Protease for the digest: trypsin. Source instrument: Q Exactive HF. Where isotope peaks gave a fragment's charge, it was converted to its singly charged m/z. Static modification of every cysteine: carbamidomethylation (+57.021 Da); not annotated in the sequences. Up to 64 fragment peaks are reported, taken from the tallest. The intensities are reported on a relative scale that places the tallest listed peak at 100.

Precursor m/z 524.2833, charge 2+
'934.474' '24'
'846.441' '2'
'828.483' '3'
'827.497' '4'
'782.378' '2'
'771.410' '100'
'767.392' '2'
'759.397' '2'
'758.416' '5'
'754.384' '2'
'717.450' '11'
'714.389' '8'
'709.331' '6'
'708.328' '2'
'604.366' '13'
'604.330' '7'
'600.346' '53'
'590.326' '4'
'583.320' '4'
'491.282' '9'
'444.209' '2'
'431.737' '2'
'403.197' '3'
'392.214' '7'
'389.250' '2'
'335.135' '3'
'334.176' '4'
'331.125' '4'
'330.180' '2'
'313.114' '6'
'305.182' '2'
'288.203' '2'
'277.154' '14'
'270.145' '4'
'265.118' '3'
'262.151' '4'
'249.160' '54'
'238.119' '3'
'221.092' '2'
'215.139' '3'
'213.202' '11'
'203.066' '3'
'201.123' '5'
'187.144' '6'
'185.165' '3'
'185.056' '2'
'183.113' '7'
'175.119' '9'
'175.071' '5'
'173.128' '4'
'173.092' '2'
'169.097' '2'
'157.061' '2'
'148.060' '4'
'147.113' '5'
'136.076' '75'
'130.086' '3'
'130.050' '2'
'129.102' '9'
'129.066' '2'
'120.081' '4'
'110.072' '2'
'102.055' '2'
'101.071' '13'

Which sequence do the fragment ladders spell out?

Precursor record: m/z 524.2833 | charge 2+ | neutral mass 1046.552 Da.

Take water plus a proton (19.018) as the start and read the y series from the C-terminus:
y1 175.119: +156.101 = R
y2 288.203: +113.084 = L/I
y3 389.250: +101.047 = T
y5 600.346: +211.096 = tentatively N + P, order unknown
y6 714.389: +114.043 = N
y7 771.410: +57.021 = G
y8 934.474: +163.064 = Y
MH+ exceeds the last y ion by 113.09, corresponding to L/I

b ladder, read from the N-terminal end, beginning with a proton (1.007):
b2 277.154: +276.147 = tentatively L/I + Y, order unknown
b3 334.176: +57.022 = G

Putting the steps together: LYGN{211.096}TLR. This is not a full sequence. Any L could be I.

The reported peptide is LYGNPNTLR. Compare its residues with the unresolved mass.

PN accounts for the 211.096 gap (calc. 211.096).
Peptide mass: 1046.551 Da (calculated).

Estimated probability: 0.99
Fragment ions: y7 at 771.410 | imm. Y at 136.076 | a2 at 249.160 | y5 at 600.346 | y8 at 934.474 | b2 at 277.154 | y1 at 175.119 | y6 at 714.389 | TL-CO internal at 187.144 | b3 at 334.176 | y5-NH3 at 583.320 | YGN internal at 335.135 | TL internal at 215.139 | y3 at 389.250 | y7-NH3 at 754.384 | YG internal at 221.092 | y2 at 288.203